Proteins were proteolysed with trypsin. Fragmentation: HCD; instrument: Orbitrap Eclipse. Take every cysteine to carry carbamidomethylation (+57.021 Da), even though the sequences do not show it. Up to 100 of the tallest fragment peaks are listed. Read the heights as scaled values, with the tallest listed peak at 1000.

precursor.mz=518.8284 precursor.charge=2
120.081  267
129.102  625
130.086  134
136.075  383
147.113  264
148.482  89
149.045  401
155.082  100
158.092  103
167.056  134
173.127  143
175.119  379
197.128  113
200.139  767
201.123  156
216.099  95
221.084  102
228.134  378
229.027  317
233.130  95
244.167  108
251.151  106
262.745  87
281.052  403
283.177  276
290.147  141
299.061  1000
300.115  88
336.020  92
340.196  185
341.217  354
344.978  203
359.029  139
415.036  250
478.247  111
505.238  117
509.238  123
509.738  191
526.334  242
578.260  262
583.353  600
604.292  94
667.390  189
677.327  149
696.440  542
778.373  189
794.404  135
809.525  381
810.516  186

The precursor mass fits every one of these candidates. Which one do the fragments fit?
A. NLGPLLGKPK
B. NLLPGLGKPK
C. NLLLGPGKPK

Pick C, NLLLGPGKPK.

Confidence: 99%
Peak assignments:
129.102	y1-H2O
130.086	y1-NH3
147.113	y1
200.139	a2
228.134	b2
244.167	y2
283.177	int PGK
340.196	int GPGK
341.217	b3
526.334	y5
583.353	y6
696.440	y7
809.525	y8